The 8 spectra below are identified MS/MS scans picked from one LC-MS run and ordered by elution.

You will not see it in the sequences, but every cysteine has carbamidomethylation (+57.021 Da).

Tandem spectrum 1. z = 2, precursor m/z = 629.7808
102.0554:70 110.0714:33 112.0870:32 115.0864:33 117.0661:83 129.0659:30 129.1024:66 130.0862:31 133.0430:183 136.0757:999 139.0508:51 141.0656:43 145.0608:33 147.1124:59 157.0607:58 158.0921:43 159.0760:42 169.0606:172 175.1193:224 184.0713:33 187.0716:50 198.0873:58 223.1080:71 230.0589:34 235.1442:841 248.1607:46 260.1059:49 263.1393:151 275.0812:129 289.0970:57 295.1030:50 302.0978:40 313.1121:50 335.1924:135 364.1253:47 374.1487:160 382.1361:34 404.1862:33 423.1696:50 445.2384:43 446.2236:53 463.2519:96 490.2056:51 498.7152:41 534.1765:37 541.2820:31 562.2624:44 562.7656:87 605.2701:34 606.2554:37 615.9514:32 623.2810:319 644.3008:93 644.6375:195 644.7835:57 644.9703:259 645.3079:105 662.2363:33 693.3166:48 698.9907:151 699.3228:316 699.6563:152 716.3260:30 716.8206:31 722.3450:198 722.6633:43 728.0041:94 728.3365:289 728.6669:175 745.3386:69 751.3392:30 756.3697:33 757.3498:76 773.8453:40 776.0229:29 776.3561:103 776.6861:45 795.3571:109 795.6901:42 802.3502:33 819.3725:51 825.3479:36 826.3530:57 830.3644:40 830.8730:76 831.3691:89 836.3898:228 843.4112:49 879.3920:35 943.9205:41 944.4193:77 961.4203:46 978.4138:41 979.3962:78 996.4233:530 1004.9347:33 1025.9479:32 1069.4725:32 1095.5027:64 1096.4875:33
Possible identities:
1. YVCNVCQSTK (99%)
Assignments:
| m/z | ion |
|---|---|
| 129.1024 | y1-H2O |
| 130.0862 | y1-NH3 |
| 133.0430 | Imm-C(cam) |
| 136.0757 | Imm-Y |
| 147.1124 | y1 |
| 235.1442 | a2 |
| 248.1607 | y2 |
| 260.1059 | int(VC) |
| 263.1393 | b2 |
| 275.0812 | int(CN) |
| 289.0970 | int(CQ) |
| 335.1924 | y3 |
| 374.1487 | int(VCN) |
| 423.1696 | b3 |
| 445.2384 | y4-H2O |
| 446.2236 | y4-NH3 |
| 463.2519 | y4 |
| 490.2056 | y8-NH3²⁺ |
| 498.7152 | y8²⁺ |
| 534.1765 | int(CNVC) |
| 605.2701 | y5-H2O |
| 606.2554 | y5-NH3 |
| 623.2810 | y5 |
| 722.3450 | y6 |
| 819.3725 | y7-NH3 |
| 836.3898 | y7 |
| 978.4138 | y8-H2O |
| 979.3962 | y8-NH3 |
| 996.4233 | y8 |

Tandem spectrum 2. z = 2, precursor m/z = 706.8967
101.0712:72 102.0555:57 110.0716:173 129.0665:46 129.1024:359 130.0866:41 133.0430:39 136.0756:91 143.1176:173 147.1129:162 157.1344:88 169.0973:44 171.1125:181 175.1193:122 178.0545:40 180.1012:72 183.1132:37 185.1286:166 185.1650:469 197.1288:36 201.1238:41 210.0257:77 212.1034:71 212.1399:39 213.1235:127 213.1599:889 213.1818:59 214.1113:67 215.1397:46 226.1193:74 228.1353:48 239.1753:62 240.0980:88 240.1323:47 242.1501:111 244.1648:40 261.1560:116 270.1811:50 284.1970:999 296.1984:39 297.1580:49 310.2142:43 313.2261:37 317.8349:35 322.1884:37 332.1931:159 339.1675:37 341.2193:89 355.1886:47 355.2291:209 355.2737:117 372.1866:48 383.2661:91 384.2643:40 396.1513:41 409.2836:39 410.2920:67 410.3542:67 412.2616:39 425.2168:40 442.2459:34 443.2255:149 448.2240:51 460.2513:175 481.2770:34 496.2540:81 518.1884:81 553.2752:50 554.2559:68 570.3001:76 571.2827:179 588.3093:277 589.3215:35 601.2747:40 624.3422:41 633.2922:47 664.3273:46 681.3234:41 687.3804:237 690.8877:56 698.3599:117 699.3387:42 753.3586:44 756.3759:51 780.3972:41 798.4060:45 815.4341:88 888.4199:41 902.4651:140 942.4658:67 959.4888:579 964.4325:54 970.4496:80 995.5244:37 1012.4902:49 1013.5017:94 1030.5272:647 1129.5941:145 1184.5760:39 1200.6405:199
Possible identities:
1. VLAVAGSQVQQANK (99%)
Assignments:
| m/z | ion |
|---|---|
| 101.0712 | Imm-Q |
| 129.0665 | int(AG) |
| 129.1024 | y1-H2O |
| 130.0866 | y1-NH3 |
| 143.1176 | int(AV-CO) |
| 147.1129 | y1 |
| 157.1344 | int(LA-CO) |
| 171.1125 | int(AV) |
| 185.1286 | int(LA) |
| 185.1650 | a2 |
| 213.1599 | b2 |
| 228.1353 | int(QV) |
| 242.1501 | int(AVA) |
| 261.1560 | y2 |
| 284.1970 | b3 |
| 332.1931 | y3 |
| 372.1866 | int(GSQV) |
| 383.2661 | b4 |
| 443.2255 | y4-NH3 |
| 460.2513 | y4 |
| 571.2827 | y5-NH3 |
| 588.3093 | y5 |
| 687.3804 | y6 |
| 798.4060 | y7-NH3 |
| 815.4341 | y7 |
| 902.4651 | y8 |
| 942.4658 | y9-NH3 |
| 959.4888 | y9 |
| 1013.5017 | y10-NH3 |
| 1030.5272 | y10 |
| 1129.5941 | y11 |
| 1200.6405 | y12 |

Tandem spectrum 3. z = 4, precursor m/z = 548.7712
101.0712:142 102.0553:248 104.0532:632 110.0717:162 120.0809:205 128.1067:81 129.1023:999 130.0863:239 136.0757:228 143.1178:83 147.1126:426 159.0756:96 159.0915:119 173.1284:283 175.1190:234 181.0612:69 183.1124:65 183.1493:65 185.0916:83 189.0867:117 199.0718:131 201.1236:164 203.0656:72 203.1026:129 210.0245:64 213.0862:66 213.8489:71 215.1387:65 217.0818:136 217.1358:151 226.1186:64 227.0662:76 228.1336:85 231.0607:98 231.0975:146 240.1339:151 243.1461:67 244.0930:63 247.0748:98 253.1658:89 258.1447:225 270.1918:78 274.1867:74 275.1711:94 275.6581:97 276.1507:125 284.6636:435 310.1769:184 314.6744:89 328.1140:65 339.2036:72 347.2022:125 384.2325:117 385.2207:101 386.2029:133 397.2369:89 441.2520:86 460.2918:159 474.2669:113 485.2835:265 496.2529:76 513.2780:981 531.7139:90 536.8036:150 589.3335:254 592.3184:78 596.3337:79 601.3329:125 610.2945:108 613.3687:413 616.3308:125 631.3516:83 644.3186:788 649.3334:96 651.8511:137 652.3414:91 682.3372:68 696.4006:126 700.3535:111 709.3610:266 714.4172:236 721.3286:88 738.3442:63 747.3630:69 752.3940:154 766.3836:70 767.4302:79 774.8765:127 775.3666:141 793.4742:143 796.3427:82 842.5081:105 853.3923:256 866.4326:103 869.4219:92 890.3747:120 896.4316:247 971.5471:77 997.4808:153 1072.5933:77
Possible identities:
1. IRNEMMDTETEKTPLQQK (99%)
Assignments:
| m/z | ion |
|---|---|
| 101.0712 | Imm-Q |
| 102.0553 | Imm-E |
| 104.0532 | Imm-M |
| 129.1023 | y1-H2O |
| 130.0863 | y1-NH3 |
| 147.1126 | y1 |
| 253.1658 | b2-NH3 |
| 258.1447 | y2-NH3 |
| 270.1918 | b2 |
| 275.1711 | y2 |
| 339.2036 | int(PLQ) |
| 384.2325 | b3 |
| 385.2207 | y3-H2O |
| 386.2029 | y3-NH3 |
| 485.2835 | a4 |
| 496.2529 | b4-NH3 |
| 513.2780 | b4 |
| 536.8036 | y9²⁺ |
| 592.3184 | y10-H2O²⁺ |
| 596.3337 | y5-NH3 |
| 601.3329 | y10²⁺ |
| 613.3687 | y5 |
| 644.3186 | b5 |
| 651.8511 | y11²⁺ |
| 696.4006 | y6-H2O |
| 700.3535 | y12-H2O²⁺ |
| 709.3610 | y12²⁺ |
| 714.4172 | y6 |
| 747.3630 | a6 |
| 766.3836 | y13-NH3²⁺ |
| 774.8765 | y13²⁺ |
| 775.3666 | b6 |
| 842.5081 | y7 |
| 890.3747 | b7 |
| 971.5471 | y8 |
| 1072.5933 | y9 |

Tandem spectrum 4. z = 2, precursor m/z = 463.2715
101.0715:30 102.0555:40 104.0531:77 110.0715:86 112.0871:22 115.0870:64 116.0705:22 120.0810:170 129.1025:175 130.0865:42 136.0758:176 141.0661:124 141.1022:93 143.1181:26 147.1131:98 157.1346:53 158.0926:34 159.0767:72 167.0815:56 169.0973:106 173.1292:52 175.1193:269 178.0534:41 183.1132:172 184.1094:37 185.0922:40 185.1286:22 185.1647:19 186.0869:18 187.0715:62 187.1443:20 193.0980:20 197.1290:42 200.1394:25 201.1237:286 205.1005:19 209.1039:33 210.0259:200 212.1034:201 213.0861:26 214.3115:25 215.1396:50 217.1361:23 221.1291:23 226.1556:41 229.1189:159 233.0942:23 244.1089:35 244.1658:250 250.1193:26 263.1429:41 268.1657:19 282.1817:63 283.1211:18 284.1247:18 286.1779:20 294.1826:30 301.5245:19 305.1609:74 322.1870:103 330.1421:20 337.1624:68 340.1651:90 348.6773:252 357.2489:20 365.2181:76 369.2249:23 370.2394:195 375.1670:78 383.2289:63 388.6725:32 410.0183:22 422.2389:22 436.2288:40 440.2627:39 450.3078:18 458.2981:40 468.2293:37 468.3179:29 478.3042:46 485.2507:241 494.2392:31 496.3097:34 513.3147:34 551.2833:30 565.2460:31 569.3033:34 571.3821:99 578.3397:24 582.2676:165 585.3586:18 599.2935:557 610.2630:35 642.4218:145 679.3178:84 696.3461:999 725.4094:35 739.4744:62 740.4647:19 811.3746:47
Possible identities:
1. ADPALTLPK (90%)
Assignments:
| m/z | ion |
|---|---|
| 129.1025 | y1-H2O |
| 130.0865 | y1-NH3 |
| 147.1131 | y1 |
| 159.0767 | a2 |
| 187.0715 | b2 |
| 226.1556 | y2-H2O |
| 244.1658 | y2 |
| 284.1247 | b3 |
| 357.2489 | y3 |
| 370.2394 | y7²⁺ |
| 458.2981 | y4 |
| 551.2833 | b6-H2O |
| 571.3821 | y5 |
| 642.4218 | y6 |
| 739.4744 | y7 |

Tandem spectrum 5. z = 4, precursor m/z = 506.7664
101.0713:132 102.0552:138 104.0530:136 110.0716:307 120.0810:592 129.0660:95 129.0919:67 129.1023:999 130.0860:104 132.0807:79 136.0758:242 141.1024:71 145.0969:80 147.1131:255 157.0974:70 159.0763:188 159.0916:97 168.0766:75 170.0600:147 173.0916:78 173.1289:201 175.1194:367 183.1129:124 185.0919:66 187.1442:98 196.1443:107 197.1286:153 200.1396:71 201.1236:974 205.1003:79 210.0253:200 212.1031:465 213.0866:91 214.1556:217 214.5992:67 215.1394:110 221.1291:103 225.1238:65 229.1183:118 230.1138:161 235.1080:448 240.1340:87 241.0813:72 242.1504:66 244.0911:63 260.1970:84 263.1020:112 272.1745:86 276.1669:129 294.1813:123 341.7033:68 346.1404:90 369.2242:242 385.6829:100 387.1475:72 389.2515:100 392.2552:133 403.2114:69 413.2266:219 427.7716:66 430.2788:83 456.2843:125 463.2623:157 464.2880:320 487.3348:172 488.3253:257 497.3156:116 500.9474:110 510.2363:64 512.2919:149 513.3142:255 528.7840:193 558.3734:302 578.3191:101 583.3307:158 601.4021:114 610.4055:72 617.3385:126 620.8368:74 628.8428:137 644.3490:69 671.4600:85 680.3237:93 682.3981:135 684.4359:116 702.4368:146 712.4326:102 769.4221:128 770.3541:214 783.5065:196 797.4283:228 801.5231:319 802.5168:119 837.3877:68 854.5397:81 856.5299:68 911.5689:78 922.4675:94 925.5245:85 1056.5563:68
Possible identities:
1. DLEESSLQHEGQIAALRK (90%)
Assignments:
| m/z | ion |
|---|---|
| 101.0713 | Imm-Q |
| 102.0552 | Imm-E |
| 110.0716 | Imm-H |
| 129.1023 | y1-H2O |
| 130.0860 | y1-NH3 |
| 147.1131 | y1 |
| 200.1396 | y3-NH3²⁺ |
| 201.1236 | a2 |
| 229.1183 | b2 |
| 487.3348 | y4 |
| 558.3734 | y5 |
| 617.3385 | y11-NH3²⁺ |
| 671.4600 | y6 |
| 682.3981 | y12²⁺ |
| 769.4221 | y14²⁺ |
| 856.5299 | y8 |

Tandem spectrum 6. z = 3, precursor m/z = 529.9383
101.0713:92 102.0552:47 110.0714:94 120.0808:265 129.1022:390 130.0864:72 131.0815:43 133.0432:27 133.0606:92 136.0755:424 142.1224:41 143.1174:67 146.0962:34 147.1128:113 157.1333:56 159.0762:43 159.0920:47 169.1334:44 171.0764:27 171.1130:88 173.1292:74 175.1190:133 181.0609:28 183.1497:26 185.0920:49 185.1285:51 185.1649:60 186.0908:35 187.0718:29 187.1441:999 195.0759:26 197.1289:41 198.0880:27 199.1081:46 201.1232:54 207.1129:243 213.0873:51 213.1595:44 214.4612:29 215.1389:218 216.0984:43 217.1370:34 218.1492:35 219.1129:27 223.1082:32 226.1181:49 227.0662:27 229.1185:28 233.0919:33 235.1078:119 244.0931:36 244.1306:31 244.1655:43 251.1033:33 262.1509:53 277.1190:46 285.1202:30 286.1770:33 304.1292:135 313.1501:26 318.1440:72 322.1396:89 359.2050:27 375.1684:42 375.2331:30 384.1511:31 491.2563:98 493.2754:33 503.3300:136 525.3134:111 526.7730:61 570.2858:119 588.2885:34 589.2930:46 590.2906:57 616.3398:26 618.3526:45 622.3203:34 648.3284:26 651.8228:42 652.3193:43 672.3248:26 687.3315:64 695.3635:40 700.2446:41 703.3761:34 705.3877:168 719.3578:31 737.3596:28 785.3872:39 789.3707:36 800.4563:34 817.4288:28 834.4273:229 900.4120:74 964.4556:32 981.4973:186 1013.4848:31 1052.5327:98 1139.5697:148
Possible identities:
1. TIAYSAFESDKISR (99%)
Assignments:
| m/z | ion |
|---|---|
| 102.0552 | Imm-E |
| 120.0808 | Imm-F |
| 131.0815 | int(SA-CO) |
| 136.0755 | Imm-Y |
| 157.1333 | int(IA-CO) |
| 159.0762 | int(SA) |
| 173.1292 | int(IS-CO) |
| 175.1190 | y1 |
| 185.1285 | int(IA) |
| 187.1441 | a2 |
| 197.1289 | b2-H2O |
| 201.1232 | int(IS) |
| 207.1129 | int(AY-CO) |
| 215.1389 | b2 |
| 219.1129 | int(AF) |
| 223.1082 | int(YS-CO) |
| 233.0919 | int(YS-H2O) |
| 235.1078 | int(AY) |
| 244.1306 | int(DK) |
| 251.1033 | int(YS) |
| 262.1509 | y2 |
| 277.1190 | int(FE) |
| 286.1770 | b3 |
| 304.1292 | int(AYS-H2O) |
| 322.1396 | int(AYS) |
| 375.2331 | y3 |
| 491.2563 | y8²⁺ |
| 503.3300 | y4 |
| 526.7730 | y9²⁺ |
| 570.2858 | y10²⁺ |
| 589.2930 | b6-H2O |
| 618.3526 | y5 |
| 651.8228 | y11²⁺ |
| 652.3193 | y11²⁺ isotope |
| 687.3315 | y12²⁺ |
| 705.3877 | y6 |
| 834.4273 | y7 |
| 964.4556 | y8-NH3 |
| 981.4973 | y8 |
| 1052.5327 | y9 |
| 1139.5697 | y10 |

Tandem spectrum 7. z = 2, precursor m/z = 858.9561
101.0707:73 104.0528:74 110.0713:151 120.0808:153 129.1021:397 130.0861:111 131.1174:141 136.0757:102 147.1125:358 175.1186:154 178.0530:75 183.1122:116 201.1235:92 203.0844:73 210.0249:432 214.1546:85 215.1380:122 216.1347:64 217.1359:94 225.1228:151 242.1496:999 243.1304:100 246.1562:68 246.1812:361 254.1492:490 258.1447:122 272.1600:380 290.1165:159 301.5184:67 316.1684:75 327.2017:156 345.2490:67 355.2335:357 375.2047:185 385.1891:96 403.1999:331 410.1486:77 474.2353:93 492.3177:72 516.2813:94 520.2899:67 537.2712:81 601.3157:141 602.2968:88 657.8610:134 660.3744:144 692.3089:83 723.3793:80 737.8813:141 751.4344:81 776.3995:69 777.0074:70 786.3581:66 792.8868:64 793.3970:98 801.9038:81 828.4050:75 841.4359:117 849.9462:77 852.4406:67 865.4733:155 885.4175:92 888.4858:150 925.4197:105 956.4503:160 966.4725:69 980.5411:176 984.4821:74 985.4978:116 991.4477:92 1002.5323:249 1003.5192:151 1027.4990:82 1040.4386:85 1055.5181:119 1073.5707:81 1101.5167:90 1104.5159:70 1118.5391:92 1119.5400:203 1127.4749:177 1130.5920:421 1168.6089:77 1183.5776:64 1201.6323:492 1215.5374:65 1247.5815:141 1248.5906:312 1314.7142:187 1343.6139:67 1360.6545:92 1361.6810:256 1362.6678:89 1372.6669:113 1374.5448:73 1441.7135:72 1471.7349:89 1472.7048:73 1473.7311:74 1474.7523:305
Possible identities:
1. LSAMIAGAHNGTTFVVK (99%)
Assignments:
| m/z | ion |
|---|---|
| 104.0528 | Imm-M |
| 110.0713 | Imm-H |
| 120.0808 | Imm-F |
| 129.1021 | y1-H2O |
| 130.0861 | y1-NH3 |
| 147.1125 | y1 |
| 183.1122 | b2-H2O |
| 201.1235 | b2 |
| 246.1812 | y2 |
| 254.1492 | b3-H2O |
| 272.1600 | b3 |
| 290.1165 | int(SAM) |
| 316.1684 | int(AMI) |
| 345.2490 | y3 |
| 375.2047 | a4 |
| 385.1891 | b4-H2O |
| 403.1999 | b4 |
| 492.3177 | y4 |
| 516.2813 | b5 |
| 601.3157 | y12²⁺ |
| 657.8610 | y13²⁺ |
| 723.3793 | y14²⁺ |
| 751.4344 | y7 |
| 849.9462 | precursor-H2O²⁺ |
| 852.4406 | b9 |
| 865.4733 | y8 |
| 966.4725 | b10 |
| 1002.5323 | y9 |
| 1073.5707 | y10 |
| 1130.5920 | y11 |
| 1201.6323 | y12 |
| 1314.7142 | y13 |
| 1372.6669 | b14 |
| 1471.7349 | b15 |
Looks chimeric with: IQLLEDDLDRTQQK (2+), giving b2 242.1496, b3 355.2335, y5 660.3744, y7 888.4858, y8 1003.5192, b9 1055.5181, y9 1118.5391, y10 1247.5815

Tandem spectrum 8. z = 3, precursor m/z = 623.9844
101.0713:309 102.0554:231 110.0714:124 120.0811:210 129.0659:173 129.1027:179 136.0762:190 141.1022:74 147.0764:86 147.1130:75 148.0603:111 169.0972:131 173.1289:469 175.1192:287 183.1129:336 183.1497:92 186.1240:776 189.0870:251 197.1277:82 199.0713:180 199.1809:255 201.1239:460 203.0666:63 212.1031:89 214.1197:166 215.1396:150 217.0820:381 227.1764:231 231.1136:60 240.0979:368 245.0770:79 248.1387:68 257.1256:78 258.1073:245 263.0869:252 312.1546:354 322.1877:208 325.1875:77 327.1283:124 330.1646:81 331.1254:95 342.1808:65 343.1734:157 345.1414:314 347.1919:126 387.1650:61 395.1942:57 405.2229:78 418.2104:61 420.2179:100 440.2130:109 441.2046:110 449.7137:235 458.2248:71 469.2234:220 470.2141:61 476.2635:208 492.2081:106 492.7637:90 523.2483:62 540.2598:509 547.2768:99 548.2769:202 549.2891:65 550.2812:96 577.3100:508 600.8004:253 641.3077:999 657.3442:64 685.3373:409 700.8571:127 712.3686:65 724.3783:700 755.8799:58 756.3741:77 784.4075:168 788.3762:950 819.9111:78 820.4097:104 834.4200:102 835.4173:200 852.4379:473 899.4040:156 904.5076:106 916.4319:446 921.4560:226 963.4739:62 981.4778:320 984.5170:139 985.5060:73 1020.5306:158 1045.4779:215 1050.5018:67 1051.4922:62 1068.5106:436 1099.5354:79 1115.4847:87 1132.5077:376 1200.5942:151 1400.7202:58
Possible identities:
1. NVQQSITDSLVHQASSR (99%)
Assignments:
| m/z | ion |
|---|---|
| 101.0713 | Imm-Q |
| 110.0714 | Imm-H |
| 175.1192 | y1 |
| 186.1240 | a2 |
| 214.1197 | b2 |
| 342.1808 | b3 |
| 343.1734 | y6²⁺ |
| 420.2179 | y4 |
| 492.7637 | y9²⁺ |
| 548.2769 | y5 |
| 550.2812 | y10²⁺ |
| 600.8004 | y11²⁺ |
| 657.3442 | y12²⁺ |
| 685.3373 | y6 |
| 700.8571 | y13²⁺ |
| 755.8799 | y14-H2O²⁺ |
| 756.3741 | y14-NH3²⁺ |
| 784.4075 | y7 |
| 819.9111 | y15-H2O²⁺ |
| 820.4097 | y15-NH3²⁺ |
| 984.5170 | y9 |
| 1099.5354 | y10 |
| 1200.5942 | y11 |
| 1400.7202 | y13 |

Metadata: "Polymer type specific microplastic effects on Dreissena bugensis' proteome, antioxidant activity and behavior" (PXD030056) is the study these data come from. Source species: Dreissena rostriformis bugensis. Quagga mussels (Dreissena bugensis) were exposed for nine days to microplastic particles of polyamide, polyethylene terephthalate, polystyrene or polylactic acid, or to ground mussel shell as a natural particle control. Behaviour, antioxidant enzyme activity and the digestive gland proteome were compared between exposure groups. Conditions of this sample: material: digestive gland. The proteins had been digested by trypsin. The mass spectrometer used for acquisition was Q Exactive HF-X.